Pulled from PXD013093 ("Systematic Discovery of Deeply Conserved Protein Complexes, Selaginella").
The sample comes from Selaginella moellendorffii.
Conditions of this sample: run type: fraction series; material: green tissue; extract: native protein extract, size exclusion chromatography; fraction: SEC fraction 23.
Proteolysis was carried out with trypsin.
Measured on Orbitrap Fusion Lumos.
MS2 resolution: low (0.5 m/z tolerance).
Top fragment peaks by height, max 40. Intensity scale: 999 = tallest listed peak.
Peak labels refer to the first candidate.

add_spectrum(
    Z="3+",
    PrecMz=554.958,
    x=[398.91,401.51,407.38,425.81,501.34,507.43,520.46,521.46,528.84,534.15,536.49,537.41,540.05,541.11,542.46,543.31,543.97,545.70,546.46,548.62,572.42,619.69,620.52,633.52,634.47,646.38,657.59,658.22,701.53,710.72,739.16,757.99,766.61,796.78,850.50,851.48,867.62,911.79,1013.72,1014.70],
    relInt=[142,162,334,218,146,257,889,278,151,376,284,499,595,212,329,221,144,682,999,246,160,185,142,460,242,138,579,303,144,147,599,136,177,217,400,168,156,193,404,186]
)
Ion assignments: 407.38 y3 +FLK | 520.46 y4 +L | 633.52 y5 +L | 398.91 y6^2 +Y | 710.72 y11^2 | 739.16 y12^2 +G | 572.42 b9^2 | 701.53 y11-H2O^2 | 521.46 y4 M+1 | 634.47 y5 M+1
Candidates, best first:
- WGEHELDYLLFLK - 99%
Modifications: none | Formula: C81H115N17O21 | Share of listed intensity explained: 28% | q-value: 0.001 | Observed mass: 1661.852 Da